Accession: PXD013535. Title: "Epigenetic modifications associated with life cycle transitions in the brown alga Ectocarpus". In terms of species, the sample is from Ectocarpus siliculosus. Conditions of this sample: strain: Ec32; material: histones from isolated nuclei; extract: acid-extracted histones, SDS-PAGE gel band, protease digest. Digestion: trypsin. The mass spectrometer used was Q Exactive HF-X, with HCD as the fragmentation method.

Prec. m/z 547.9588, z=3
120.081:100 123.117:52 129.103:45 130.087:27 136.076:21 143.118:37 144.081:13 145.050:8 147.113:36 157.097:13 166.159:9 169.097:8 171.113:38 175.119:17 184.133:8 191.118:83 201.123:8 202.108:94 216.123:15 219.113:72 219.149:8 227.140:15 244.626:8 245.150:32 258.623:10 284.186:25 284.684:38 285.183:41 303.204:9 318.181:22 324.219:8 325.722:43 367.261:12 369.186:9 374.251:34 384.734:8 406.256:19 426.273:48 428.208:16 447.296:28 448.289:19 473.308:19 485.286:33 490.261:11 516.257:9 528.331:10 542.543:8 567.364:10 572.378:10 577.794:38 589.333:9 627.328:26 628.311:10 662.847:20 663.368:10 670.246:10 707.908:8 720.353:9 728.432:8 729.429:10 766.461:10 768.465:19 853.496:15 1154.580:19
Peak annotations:
147.11  y1 +K
303.20  y3 +GV
473.31  y5 +GL
572.38  y6 +V
766.46  y8 +GH
853.50  y9 +S
1154.58  y12 +GDE
577.79  y12^2+
627.33  y13^2+ +V
662.85  y14^2+ +A
219.11  b2 +AF
318.18  b3 +V
129.10  y1-18
130.09  y1-17
191.12  a2
120.08  F immonium
First choice: AFVAVGDESGHVGLGVK
How sure: confident
PTMs: none
Formula: C73H116N20O23
Bonds covered: 10 of 16
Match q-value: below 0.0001
Protein: Small ribosomal subunit protein uS5 (Esi_0345_0012, D7FYI4)
Position in protein: 123-139
Order not fixed by the main ion series: A1-F2, G6-E8, G10-H11, G13-L14, G15-V16